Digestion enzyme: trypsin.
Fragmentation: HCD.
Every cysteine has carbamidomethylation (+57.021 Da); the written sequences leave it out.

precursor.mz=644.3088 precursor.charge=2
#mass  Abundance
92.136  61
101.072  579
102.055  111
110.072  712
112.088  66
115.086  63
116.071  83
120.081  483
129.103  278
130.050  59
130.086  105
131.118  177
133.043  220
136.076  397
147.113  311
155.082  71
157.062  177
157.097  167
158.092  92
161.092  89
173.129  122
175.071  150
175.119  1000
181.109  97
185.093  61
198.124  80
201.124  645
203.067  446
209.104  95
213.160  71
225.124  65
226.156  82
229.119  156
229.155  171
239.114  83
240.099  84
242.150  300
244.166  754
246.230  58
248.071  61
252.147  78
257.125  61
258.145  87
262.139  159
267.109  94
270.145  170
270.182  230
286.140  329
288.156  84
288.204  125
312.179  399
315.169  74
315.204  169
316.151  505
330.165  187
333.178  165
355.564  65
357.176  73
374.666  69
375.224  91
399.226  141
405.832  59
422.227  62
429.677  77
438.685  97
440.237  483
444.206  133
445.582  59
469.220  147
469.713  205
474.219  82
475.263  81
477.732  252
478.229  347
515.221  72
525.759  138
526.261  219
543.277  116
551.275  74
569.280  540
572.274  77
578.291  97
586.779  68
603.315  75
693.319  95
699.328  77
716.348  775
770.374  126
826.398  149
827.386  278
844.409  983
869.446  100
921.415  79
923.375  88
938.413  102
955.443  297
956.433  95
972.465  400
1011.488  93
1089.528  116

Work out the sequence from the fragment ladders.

Charge 2+ and m/z 644.3088 put the neutral mass of the precursor at 1286.603 Da.

For the y series, read from the C-terminus and start from water plus a proton (19.018):
y1 175.119: +156.101 = R
y2 312.179: +137.060 = H
y3 440.237: +128.058 = Q
y4 569.280: +129.043 = E
y5 716.348: +147.068 = F
y6 844.409: +128.061 = Q
y7 972.465: +128.056 = Q
Intact peptide (MH+) less the final y ion: 315.15 = an unresolved gap

b ladder (N-terminus first), start = proton (1.007):
b2 203.067: +202.060 = tentatively A + M, or D + S, order unknown
b3 316.151: +113.084 = L/I
b4 444.206: +128.055 = Q
b5 572.274: +128.068 = Q

That gives (202.060 Da)LQQFEQHR; these steps do not settle the rest. Any L could be I.

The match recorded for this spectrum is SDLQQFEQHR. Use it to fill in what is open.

202.060 Da is SD, whose residues add up to 202.059.
The peptide's calculated mass is 1286.600 Da.

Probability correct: 0.99
Peak identities: [(101.072, "imm Q"), (102.055, "imm E"), (110.072, "imm H"), (112.088, "imm R-NH3"), (120.081, "imm F"), (158.092, "y1-NH3"), (175.071, "a2"), (175.119, "y1"), (201.124, "internal DL-CO"), (203.067, "b2"), (229.119, "internal DL"), (242.150, "internal LQ"), (257.125, "internal QQ"), (288.156, "a3"), (312.179, "y2"), (316.151, "b3"), (357.176, "internal DLQ"), (422.227, "y3-H2O"), (440.237, "y3"), (444.206, "b4"), (477.732, "y7-H2O++"), (543.277, "y8++"), (551.275, "y4-H2O"), (569.280, "y4"), (572.274, "b5"), (699.328, "y5-NH3"), (716.348, "y5"), (826.398, "y6-H2O"), (827.386, "y6-NH3"), (844.409, "y6"), (955.443, "y7-NH3"), (972.465, "y7")]